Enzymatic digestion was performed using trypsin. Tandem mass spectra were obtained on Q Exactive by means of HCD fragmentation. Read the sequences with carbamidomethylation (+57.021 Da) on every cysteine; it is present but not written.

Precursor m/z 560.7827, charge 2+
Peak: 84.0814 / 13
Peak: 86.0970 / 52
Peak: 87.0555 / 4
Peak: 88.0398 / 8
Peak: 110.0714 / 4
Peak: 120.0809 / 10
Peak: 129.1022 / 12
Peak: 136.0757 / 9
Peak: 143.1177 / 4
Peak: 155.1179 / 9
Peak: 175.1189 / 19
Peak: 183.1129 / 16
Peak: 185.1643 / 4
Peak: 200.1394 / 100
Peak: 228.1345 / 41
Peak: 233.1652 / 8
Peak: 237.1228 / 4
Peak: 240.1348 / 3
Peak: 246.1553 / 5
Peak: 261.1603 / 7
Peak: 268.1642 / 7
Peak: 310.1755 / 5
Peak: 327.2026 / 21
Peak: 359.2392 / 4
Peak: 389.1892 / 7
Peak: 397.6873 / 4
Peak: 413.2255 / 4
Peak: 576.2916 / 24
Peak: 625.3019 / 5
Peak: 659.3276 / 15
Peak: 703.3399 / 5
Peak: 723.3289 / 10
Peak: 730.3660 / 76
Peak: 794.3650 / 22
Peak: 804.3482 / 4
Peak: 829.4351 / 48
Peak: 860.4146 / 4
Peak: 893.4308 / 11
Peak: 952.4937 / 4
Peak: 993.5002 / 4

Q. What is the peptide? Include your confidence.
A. NLVAM[Oxidation]GCLAR (confidence 99%)

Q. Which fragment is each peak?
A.
ion	m/z
y1	175.1189
y2	246.1553
y3	359.2392
y5	576.2916
y6	723.3289
y7	794.3650
y7++	397.6873
y8	893.4308
b2	228.1345
b3	327.2026
y6-CH4SO	659.3276
y7-CH4SO	730.3660
y8-CH4SO	829.4351
b3-NH3	310.1755
a1	87.0555
a2	200.1394
L/I immonium	86.0970

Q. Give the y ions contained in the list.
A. y1, y2, y3, y5, y6, y7 and y8.

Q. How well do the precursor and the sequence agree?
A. The calculated m/z is 560.7837, so the error is -1.8 ppm.

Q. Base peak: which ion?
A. For m/z 200.1394, the assignment is a2: the first 2 residues (NL), charge 1+, minus CO.